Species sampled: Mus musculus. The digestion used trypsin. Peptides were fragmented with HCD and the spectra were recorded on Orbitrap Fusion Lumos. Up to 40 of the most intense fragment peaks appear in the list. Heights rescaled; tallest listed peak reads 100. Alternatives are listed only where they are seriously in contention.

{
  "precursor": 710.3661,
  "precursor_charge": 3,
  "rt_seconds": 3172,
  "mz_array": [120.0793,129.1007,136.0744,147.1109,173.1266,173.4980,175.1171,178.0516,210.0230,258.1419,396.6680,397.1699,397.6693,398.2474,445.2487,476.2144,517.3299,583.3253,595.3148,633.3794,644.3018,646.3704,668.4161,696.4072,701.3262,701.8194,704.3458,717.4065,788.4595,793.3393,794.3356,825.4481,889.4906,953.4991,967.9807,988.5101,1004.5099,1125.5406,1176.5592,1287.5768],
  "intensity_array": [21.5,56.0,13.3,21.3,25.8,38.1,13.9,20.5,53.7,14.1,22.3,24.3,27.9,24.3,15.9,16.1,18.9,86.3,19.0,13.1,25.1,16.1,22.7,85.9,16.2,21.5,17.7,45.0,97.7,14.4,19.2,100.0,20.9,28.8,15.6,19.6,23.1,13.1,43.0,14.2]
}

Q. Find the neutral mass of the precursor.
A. The m/z less the proton mass (1.00728), all multiplied by 3, is 2128.076 Da.

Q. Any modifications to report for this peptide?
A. No, none.

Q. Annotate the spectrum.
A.
  147.1109 y1
  517.3299 y4
  646.3704 y5
  717.4065 y6
  889.4906 y8
  445.2487 y8++
  1004.5099 y9
  1176.5592 y11
  398.2474 b3
  583.3253 b5
  696.4072 b6
  825.4481 b7
  953.4991 b8
  129.1007 y1-H2O
  258.1419 y2-H2O
  644.3018 y12-NH3++
  668.4161 a6

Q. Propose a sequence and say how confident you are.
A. RLQGQLEQGDDTAAEKLEK 99%

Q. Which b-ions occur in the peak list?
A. b3, b5, b6, b7 and b8.

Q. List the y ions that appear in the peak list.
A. y1, y4, y5, y6, y8, y9 and y11.

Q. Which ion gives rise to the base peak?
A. m/z 825.4481, ion b7, the first 7 residues (RLQGQLE), charge 1+.

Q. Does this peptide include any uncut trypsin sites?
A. Number missed: 2, directly after R1 and K16.